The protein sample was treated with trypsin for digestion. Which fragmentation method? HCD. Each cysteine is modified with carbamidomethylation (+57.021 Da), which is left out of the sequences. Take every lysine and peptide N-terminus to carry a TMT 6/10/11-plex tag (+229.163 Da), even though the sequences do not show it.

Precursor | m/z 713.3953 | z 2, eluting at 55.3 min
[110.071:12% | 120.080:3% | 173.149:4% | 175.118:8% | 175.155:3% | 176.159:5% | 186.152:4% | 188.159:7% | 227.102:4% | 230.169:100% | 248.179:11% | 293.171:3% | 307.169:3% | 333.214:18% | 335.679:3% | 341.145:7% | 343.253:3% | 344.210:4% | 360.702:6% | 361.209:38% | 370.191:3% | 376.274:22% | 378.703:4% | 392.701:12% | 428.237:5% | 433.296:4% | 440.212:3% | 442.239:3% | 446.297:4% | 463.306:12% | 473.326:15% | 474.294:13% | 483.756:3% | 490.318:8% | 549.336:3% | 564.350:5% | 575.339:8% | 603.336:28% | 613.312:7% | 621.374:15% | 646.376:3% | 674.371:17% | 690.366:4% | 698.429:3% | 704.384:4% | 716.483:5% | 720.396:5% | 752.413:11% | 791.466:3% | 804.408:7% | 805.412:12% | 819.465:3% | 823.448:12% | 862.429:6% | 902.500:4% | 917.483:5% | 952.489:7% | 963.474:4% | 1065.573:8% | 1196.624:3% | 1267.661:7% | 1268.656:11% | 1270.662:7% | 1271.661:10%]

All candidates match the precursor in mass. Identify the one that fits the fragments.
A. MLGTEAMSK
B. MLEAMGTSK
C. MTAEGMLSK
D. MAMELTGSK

Option B, MLEAMGTSK.

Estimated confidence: 0.99
Peak annotations:
ion	m/z
intact tag	230.169
a1	333.214
b1	361.209
y1	376.274
a2	446.297
y2	463.306
b2	474.294
y3	564.350
a3	575.339
b3	603.336
y4	621.374
a4	646.376
b4	674.371
precursor-H2O²⁺	704.384
y5	752.413
b5	805.412
y6	823.448
b6	862.429
y7	952.489
b7	963.474
y8	1065.573